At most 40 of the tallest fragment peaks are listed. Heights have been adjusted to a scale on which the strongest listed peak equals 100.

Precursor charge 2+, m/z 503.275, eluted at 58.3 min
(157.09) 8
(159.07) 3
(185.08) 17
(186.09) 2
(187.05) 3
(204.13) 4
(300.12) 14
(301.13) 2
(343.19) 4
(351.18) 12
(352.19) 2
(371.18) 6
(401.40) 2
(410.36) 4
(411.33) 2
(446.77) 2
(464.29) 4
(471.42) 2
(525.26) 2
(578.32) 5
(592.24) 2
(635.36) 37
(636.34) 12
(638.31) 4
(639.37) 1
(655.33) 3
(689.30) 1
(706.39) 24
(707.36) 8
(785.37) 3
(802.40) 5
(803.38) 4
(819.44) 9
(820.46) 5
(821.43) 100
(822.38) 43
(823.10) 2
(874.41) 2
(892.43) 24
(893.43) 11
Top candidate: IADAGNIFGK
Certainty: fairly high
Modified residues: none
Formula: C45H72N12O14
Calculated monoisotopic mass: 1004.5291 Da
Matched intensity: 90%
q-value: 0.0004
Protein match: Hexulose-6-phosphate synthase (sgaH, Q600L4)
Position in protein: 65-74
Peak annotations:
(157.09) 8 "a2"
(159.07) 3 "unassigned"
(185.08) 17 "b2"
(186.09) 2 "unassigned"
(187.05) 3 "y2-17"
(204.13) 4 "y2"
(300.12) 14 "b3"
(301.13) 2 "unassigned"
(343.19) 4 "a4"
(351.18) 12 "y3"
(352.19) 2 "y3 iso1"
(371.18) 6 "b4"
(401.40) 2 "unassigned"
(410.36) 4 "unassigned"
(411.33) 2 "unassigned"
(446.77) 2 "y9^2"
(464.29) 4 "y4"
(471.42) 2 "unassigned"
(525.26) 2 "b6-17"
(578.32) 5 "y5"
(592.24) 2 "unassigned"
(635.36) 37 "y6"
(636.34) 12 "y6 iso1"
(638.31) 4 "b7-17"
(639.37) 1 "b7-17 iso1"
(655.33) 3 "b7"
(689.30) 1 "unassigned"
(706.39) 24 "y7"
(707.36) 8 "y7 iso1"
(785.37) 3 "b8-17"
(802.40) 5 "b8"
(803.38) 4 "unassigned"
(819.44) 9 "unassigned"
(820.46) 5 "unassigned"
(821.43) 100 "y8"
(822.38) 43 "y8 iso1"
(823.10) 2 "unassigned"
(874.41) 2 "y9-18"
(892.43) 24 "y9"
(893.43) 11 "y9 iso1"

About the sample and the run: The study covers Mesomycoplasma hyopneumoniae 232 and Mycoplasma feriruminatoris. Digestion enzyme: trypsin. Peptides were fragmented with CID and the spectra were recorded on LTQ Orbitrap Velos. Fragments were measured at unit resolution, so match them within 0.5 m/z.